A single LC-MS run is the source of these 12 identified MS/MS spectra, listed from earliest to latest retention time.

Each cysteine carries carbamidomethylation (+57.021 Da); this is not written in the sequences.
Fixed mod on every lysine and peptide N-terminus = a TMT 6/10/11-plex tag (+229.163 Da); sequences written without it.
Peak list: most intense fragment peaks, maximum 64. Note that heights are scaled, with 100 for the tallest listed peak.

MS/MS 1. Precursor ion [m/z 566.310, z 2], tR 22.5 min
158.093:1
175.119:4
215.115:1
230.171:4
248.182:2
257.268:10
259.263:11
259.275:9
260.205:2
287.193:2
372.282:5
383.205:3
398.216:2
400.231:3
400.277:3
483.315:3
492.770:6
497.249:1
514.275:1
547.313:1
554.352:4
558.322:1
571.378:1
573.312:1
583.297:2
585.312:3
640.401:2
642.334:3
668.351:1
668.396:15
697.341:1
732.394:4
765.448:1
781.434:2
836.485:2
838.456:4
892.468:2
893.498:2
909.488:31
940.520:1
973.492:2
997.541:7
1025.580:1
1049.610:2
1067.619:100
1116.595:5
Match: GLM[Oxidation]ANPAGR (0.90)
Marked peaks: 158.09 y1-NH3+, 175.12 y1+, 215.12 y2-NH3+, 230.17 tag ion, 287.19 b1+, 372.28 a2+, 383.21 y4-NH3+, 400.23 y4+, 400.28 b2+, 483.32 b3-CH4SO+, 497.25 y5-NH3+, 514.28 y5+, 547.31 b3+, 554.35 b4-CH4SO+, 585.31 y6+, 668.35 y7-CH4SO+, 668.40 b5-CH4SO+, 732.39 b5+, 765.45 b6-CH4SO+, 781.43 y8-CH4SO+, 836.49 b7-CH4SO+

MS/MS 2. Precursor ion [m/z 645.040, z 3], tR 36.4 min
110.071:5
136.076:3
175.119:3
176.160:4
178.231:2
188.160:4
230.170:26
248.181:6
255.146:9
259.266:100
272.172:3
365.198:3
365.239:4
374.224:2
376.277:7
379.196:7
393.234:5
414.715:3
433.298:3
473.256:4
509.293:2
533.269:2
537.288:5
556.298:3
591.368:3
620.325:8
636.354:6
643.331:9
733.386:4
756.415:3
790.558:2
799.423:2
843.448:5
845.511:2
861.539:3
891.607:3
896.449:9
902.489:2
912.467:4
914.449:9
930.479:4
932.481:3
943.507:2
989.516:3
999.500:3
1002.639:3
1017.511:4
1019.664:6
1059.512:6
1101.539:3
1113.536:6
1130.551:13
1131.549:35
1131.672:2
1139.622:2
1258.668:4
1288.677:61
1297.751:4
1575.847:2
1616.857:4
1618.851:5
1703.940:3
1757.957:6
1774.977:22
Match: GSYVYDQTGKK (0.90)
Marked peaks: 136.08 immonium Y, 230.17 tag ion, 374.22 b2+, 376.28 y1+, 509.29 a3+, 537.29 b3+, 636.35 b4+, 790.56 y3+, 799.42 b5+, 891.61 y4+, 914.45 b6+, 1002.64 y5-NH3+, 1019.66 y5+, 1297.75 y7+

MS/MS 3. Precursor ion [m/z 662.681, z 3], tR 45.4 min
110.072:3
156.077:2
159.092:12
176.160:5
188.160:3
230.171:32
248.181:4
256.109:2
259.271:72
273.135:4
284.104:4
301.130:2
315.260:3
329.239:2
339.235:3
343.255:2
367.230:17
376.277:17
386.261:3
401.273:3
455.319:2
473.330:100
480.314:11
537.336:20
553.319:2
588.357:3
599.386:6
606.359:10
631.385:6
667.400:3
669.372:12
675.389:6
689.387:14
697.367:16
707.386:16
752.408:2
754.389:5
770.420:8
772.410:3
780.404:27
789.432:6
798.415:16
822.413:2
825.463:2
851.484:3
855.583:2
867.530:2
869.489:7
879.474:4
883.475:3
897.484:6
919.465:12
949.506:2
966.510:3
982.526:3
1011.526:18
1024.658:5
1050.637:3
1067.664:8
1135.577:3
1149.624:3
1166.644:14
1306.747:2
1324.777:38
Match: HLGCTVNWNSDPK (0.99)
Marked peaks: 110.07 immonium H, 159.09 immonium W, 230.17 tag ion, 273.14 NW-CO internal, 301.13 NW internal, 339.24 a1+, 367.23 b1+, 376.28 y1+, 455.32 y2-H2O+, 473.33 y2+, 480.31 b2+, 537.34 b3+, 588.36 y3+, 669.37 a4+, 675.39 y4+, 697.37 b4+, 770.42 a5+, 772.41 y5-NH3+, 780.40 b5-H2O+, 789.43 y5+, 798.42 b5+, 869.49 a6+, 879.47 b6-H2O+, 897.48 b6+, 1011.53 b7+

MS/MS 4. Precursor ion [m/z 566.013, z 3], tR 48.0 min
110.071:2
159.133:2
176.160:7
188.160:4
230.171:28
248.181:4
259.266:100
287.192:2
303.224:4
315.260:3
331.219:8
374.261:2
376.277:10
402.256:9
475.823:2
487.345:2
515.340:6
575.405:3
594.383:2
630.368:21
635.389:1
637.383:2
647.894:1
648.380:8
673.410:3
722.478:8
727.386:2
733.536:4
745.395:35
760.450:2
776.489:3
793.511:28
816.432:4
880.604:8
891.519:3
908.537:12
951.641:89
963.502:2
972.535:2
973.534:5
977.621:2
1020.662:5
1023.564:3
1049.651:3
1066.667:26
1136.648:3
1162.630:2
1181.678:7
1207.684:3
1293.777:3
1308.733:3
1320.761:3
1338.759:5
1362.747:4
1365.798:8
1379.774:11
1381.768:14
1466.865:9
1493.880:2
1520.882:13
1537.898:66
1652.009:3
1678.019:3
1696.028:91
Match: TALDDAFKK (0.99)
Marked peaks: 230.17 tag ion, 303.22 a1+, 331.22 b1+, 374.26 a2+, 376.28 y1+, 402.26 b2+, 487.35 a3+, 515.34 b3+, 630.37 b4+, 647.89 y7++, 727.39 b5-H2O+, 733.54 y2+, 745.40 b5+, 816.43 b6+, 880.60 y3+, 951.64 y4+, 963.50 b7+, 1049.65 y5-NH3+, 1066.67 y5+, 1320.76 b8+, 1696.03 p+

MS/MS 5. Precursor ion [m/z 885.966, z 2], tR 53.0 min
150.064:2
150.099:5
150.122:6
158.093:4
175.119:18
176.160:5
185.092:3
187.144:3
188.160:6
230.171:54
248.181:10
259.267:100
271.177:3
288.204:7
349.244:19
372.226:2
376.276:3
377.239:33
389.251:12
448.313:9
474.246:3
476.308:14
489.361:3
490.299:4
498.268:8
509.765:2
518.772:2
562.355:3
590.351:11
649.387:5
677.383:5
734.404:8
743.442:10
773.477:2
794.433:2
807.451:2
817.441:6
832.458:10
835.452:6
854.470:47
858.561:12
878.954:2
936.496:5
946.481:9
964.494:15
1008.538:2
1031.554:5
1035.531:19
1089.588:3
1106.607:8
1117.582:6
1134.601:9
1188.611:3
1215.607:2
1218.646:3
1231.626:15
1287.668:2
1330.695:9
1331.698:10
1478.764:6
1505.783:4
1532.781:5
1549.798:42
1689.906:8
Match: FVNSGTEAVM[Oxidation]TTIR (0.99)
Marked peaks: 158.09 y1-NH3+, 175.12 y1+, 230.17 tag ion, 271.18 y2-NH3+, 288.20 y2+, 349.24 a1+, 372.23 y3-NH3+, 377.24 b1+, 389.25 y3+, 448.31 a2+, 476.31 b2+, 490.30 y4+, 562.36 a3+, 590.35 b3+, 649.39 a4+, 677.38 b4+, 734.40 b5+, 743.44 y7-CH4SO+, 817.44 b6-H2O+, 835.45 b6+, 936.50 a7+, 946.48 b7-H2O+, 964.49 b7+, 1035.53 b8+, 1106.61 a9+, 1117.58 b9-NH3+, 1134.60 b9+, 1231.63 y12-CH4SO+, 1330.70 y13-CH4SO+, 1331.70 y13-CH4SO+ isotope

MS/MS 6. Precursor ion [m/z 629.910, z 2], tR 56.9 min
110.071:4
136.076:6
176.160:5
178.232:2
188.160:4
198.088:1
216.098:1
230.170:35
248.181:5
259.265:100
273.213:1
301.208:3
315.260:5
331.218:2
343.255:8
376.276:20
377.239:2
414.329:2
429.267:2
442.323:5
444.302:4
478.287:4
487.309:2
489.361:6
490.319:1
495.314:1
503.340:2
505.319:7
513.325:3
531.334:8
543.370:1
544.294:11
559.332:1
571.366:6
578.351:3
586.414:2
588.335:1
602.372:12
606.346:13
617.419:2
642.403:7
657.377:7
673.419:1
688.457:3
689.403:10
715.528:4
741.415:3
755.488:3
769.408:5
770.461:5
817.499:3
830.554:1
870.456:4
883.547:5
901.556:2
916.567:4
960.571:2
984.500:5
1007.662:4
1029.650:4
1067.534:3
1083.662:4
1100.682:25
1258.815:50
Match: AQDLILK (0.85)
Marked peaks: 230.17 tag ion, 273.21 a1+, 301.21 b1+, 376.28 y1+, 429.27 b2+, 489.36 y2+, 544.29 b3+, 657.38 b4+, 715.53 y4+, 770.46 b5+, 830.55 y5+, 883.55 b6+, 1258.82 p+
Probable second peptide in the scan: LVEALQK [z=2] - 442.32 b2+, 571.37 b3+, 617.42 y3+, 642.40 b4+, 688.46 y4+, 755.49 b5+, 817.50 y5+, 916.57 y6+

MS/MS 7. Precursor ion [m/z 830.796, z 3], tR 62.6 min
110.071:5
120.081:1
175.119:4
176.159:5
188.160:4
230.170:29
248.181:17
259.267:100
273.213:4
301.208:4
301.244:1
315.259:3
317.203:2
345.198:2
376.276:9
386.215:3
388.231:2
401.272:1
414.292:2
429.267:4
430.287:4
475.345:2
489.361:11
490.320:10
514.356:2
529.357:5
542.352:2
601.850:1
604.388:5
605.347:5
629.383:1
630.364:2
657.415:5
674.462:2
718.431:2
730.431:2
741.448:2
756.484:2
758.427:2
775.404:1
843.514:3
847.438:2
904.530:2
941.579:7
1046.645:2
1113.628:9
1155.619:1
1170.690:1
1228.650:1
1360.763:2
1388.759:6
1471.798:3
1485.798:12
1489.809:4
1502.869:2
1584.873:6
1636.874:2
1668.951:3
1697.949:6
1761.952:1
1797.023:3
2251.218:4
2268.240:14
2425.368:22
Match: AQISEM[Oxidation]KDGDVLVLENVR (0.90)
Marked peaks: 175.12 y1+, 230.17 tag ion, 273.21 a1+, 301.21 b1+, 388.23 y3+, 401.27 a2+, 429.27 b2+, 514.36 a3+, 542.35 b3+, 629.38 b4+, 630.36 y5+, 730.43 a5+, 758.43 b5+, 775.40 b10++, 941.58 y8+, 1113.63 y10+, 1228.65 y11+, 1485.80 b10-CH4SO+, 1584.87 b11-CH4SO+, 1668.95 y13-CH4SO+, 1697.95 b12-CH4SO+, 1761.95 b12+, 1797.02 b13-CH4SO+

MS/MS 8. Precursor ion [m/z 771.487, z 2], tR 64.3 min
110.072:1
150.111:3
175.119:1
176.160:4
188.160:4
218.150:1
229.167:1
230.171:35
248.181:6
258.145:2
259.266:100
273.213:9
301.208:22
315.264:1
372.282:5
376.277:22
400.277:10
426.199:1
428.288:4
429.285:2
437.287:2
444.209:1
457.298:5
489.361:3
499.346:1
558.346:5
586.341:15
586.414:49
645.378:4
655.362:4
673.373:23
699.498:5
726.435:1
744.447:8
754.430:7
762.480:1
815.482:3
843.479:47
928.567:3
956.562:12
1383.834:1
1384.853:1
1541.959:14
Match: AVGESVAIPLK (0.99)
Marked peaks: 230.17 tag ion, 258.15 SVA internal, 273.21 a1+, 301.21 b1+, 372.28 a2+, 376.28 y1+, 400.28 b2+, 457.30 b3+, 489.36 y2+, 558.35 a4+, 586.34 b4+, 586.41 y3+, 645.38 a5+, 655.36 b5-H2O+, 673.37 b5+, 699.50 y4+, 754.43 b6-H2O+, 762.48 p-H2O++, 815.48 a7+, 843.48 b7+, 928.57 a8+, 956.56 b8+

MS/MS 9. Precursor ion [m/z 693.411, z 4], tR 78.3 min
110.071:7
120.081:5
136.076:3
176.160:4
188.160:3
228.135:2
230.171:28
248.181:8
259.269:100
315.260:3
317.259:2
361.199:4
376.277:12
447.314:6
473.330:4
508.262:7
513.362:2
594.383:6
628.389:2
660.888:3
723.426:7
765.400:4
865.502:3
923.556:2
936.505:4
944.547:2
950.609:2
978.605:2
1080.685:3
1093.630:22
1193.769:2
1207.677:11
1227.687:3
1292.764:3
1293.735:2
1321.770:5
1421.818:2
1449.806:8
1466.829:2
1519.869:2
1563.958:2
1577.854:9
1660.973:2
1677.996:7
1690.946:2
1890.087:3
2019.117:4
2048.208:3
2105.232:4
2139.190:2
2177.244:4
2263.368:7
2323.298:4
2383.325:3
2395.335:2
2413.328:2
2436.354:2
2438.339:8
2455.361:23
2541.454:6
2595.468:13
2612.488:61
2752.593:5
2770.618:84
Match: YDKLDNIEQLKEFAK (0.99)
Marked peaks: 120.08 immonium F, 136.08 immonium Y, 230.17 tag ion, 376.28 y1+, 447.31 y2+, 508.26 b2+, 594.38 y3+, 660.89 b7++, 723.43 y4+, 944.55 y12-H2O++, 950.61 a4+, 978.61 b4+, 1080.69 y5+, 1093.63 b5+, 1193.77 y6+, 1207.68 b6+, 1449.81 b8+, 1563.96 y9+, 1577.85 b9+, 1660.97 y10-NH3+, 1678.00 y10+, 1690.95 b10+, 2048.21 b11+, 2177.24 b12+, 2263.37 y13+, 2395.34 b14+, 2770.62 p+

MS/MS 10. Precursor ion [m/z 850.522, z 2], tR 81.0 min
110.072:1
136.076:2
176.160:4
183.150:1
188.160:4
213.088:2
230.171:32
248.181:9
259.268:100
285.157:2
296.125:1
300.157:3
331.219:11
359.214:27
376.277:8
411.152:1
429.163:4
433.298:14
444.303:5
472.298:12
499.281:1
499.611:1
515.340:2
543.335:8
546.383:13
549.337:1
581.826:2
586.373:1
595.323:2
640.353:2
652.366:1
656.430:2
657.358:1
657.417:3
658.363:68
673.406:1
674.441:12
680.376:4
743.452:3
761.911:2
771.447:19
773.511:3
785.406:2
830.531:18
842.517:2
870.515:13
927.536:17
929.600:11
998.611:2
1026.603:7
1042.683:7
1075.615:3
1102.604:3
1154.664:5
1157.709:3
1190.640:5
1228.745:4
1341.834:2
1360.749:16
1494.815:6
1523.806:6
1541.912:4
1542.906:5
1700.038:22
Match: EIADIVGVQLGK (0.99)
Marked peaks: 230.17 tag ion, 285.16 GVQ internal, 300.16 IAD internal, 331.22 a1+, 359.21 b1+, 376.28 y1+, 433.30 y2+, 444.30 a2+, 472.30 b2+, 515.34 a3+, 543.34 b3+, 546.38 y3+, 640.35 b4-H2O+, 656.43 y4-H2O+, 657.42 y4-NH3+, 658.36 b4+, 674.44 y4+, 743.45 a5+, 771.45 b5+, 773.51 y5+, 830.53 y6+, 842.52 a6+, 870.52 b6+, 927.54 b7+, 929.60 y7+, 998.61 a8+, 1026.60 b8+, 1042.68 y8+, 1154.66 b9+, 1157.71 y9+, 1228.75 y10+, 1341.83 y11+, 1700.04 p+

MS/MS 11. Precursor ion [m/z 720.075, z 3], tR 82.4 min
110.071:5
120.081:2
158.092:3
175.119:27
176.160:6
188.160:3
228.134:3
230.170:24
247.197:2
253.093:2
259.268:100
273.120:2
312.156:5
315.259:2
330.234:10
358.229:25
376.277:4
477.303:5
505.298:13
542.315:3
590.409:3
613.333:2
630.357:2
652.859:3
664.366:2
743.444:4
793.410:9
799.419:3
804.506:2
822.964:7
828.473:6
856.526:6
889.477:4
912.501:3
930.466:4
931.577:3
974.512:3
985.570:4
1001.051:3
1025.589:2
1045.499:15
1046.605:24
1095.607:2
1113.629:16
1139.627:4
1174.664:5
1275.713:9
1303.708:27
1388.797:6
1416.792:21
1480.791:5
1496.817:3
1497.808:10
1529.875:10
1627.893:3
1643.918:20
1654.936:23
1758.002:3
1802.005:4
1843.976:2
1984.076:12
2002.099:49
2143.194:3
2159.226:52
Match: TFWEHDIPVDVITK (0.90)
Marked peaks: 110.07 immonium H, 120.08 immonium F, 230.17 tag ion, 376.28 y1+, 590.41 y3+, 664.37 b3+, 793.41 b4+, 804.51 y5+, 930.47 b5+, 1045.50 b6+

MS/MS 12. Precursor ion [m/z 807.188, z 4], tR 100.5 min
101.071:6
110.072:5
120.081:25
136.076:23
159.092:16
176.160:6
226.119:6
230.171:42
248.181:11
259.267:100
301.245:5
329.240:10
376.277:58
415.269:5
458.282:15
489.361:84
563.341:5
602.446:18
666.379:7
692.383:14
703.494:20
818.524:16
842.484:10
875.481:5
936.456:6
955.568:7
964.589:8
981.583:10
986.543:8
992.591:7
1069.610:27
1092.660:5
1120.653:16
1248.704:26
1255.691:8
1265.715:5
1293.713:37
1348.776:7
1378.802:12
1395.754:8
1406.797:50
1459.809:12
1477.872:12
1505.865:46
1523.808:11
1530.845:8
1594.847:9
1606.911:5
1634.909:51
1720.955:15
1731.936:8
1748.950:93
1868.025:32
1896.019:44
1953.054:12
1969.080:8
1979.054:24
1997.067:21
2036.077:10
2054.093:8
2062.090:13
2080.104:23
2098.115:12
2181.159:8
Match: VSFEDEKLVENFTTM[Oxidation]YDTILK (0.99)
Marked peaks: 120.08 immonium F, 136.08 immonium Y, 230.17 tag ion, 301.25 a1+, 329.24 b1+, 376.28 y1+, 489.36 y2+, 563.34 b3+, 602.45 y3+, 692.38 b4+, 703.49 y4+, 818.52 y5+, 936.46 b6+, 981.58 y6+, 1265.72 a7+, 1293.71 b7+, 1378.80 a8+, 1406.80 b8+, 1477.87 a9+, 1505.87 b9+, 1606.91 a10+, 1634.91 b10+, 1720.96 a11+, 1731.94 b11-NH3+, 1748.95 b11+, 1868.03 a12+, 1896.02 b12+, 1969.08 a13+, 1979.05 b13-H2O+, 1997.07 b13+, 2080.10 b14-H2O+, 2098.12 b14+, 2181.16 b15-CH4SO+

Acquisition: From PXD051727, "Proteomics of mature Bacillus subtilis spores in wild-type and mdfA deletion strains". Material from Bacillus subtilis PY79 was analysed. Experimental condition: strain: PY79; material: mature spores; extract: high pH reversed-phase peptide fraction; fraction: 5. Protein digestion was performed with trypsin. The mass spectrometer used for acquisition was Orbitrap Fusion.